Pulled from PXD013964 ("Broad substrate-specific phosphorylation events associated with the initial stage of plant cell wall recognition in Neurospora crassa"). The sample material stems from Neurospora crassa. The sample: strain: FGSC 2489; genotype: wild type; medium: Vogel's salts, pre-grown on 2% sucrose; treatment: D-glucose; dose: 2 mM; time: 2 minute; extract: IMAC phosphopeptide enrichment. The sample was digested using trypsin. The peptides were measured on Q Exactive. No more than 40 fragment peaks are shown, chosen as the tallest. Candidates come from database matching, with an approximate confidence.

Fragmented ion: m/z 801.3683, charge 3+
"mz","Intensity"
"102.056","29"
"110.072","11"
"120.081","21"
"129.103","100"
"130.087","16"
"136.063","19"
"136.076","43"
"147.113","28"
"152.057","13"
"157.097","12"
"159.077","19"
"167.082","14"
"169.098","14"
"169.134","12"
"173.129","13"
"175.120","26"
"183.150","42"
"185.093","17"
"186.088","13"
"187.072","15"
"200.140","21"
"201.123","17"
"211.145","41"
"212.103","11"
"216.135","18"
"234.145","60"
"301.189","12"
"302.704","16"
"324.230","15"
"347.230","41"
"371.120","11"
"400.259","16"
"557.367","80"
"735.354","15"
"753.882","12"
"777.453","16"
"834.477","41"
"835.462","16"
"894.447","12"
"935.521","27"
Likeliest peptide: KATVGQNNGS(+79.97)EDGETGGYPIISK, 0.85
Mods: phosphorylation on S10
Precursor mass error: +1.3 ppm
Intensity explained: 75%
Cleavages seen: 10 of 22
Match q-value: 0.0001
Protein match: choline-phosphate cytidylyltransferase (NCU03880, Q7RXH0)
Measured neutral mass: 2401.083 Da
Residues whose order the peaks leave open: K1-A2, G5-E14, G17-Y18, P19-I20
Peak labels:
| m/z | ion |
|---|---|
| 147.113 | y1+ |
| 234.145 | y2+ |
| 347.230 | y3+ |
| 557.367 | y5+ |
| 777.453 | y7+ |
| 834.477 | y8+ |
| 935.521 | y9+ |
| 200.140 | b2+ |
| 301.189 | b3+ |
| 400.259 | b4+ |
| 129.103 | y1-H2O+ |
| 130.087 | y1-NH3+ |
| 216.135 | y2-H2O+ |
| 157.097 | int VG |
| 159.077 | int TG |
| 173.129 | int TV-CO |
| 183.150 | int PI-CO |
| 186.088 | int GQ |
| 187.072 | int GE |
| 201.123 | int TV |
| 211.145 | int PI |
| 324.230 | int PII |
| 102.056 | imm E |
| 136.076 | imm Y |